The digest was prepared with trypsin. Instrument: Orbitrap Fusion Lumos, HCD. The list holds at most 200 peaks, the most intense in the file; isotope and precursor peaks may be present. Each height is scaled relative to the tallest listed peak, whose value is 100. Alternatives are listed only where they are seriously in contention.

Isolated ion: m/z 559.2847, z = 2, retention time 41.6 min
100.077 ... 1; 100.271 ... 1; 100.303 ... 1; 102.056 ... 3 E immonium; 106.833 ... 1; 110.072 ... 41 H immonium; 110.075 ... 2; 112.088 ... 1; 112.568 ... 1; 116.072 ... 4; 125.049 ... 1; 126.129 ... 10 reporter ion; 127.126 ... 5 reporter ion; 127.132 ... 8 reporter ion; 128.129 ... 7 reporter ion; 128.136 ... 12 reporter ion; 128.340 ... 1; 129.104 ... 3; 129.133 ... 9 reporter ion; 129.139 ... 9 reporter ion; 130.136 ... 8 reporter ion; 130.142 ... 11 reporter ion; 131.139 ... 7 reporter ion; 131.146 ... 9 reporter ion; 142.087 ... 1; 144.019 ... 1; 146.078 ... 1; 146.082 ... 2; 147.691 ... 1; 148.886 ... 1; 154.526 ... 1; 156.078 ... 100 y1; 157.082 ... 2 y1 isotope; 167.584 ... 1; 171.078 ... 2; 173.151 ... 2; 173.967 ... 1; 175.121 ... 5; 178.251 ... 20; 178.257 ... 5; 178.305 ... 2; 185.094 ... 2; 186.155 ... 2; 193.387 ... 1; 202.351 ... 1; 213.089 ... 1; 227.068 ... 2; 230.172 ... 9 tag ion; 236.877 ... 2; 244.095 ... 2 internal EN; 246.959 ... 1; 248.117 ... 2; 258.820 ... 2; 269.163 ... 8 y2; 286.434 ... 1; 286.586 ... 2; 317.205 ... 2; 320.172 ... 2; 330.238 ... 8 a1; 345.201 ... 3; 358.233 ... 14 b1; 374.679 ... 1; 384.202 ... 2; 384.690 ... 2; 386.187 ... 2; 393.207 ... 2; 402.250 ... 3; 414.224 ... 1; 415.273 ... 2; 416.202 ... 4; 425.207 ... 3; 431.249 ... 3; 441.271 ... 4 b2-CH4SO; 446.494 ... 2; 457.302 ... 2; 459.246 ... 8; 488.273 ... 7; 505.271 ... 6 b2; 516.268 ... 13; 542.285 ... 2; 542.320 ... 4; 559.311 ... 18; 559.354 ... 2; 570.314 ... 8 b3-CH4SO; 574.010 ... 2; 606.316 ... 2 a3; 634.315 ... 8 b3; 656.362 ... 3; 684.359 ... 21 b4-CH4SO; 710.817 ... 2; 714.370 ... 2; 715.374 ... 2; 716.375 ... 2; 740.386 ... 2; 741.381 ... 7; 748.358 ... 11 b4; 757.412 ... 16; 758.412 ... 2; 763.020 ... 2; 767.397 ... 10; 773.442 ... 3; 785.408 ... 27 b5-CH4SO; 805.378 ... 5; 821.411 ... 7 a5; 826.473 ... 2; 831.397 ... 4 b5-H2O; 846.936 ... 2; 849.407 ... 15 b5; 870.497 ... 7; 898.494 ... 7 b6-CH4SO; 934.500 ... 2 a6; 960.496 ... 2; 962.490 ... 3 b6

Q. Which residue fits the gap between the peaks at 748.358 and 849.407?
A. The separation is 101.049, consistent with threonine (T) at residue mass 101.048.

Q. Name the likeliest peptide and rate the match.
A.
  [TMT6plex]-QM[Oxidation]ENTIH (0.99)

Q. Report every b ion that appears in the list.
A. b1, b2, b3, b4, b5 and b6.

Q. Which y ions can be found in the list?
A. y1 and y2.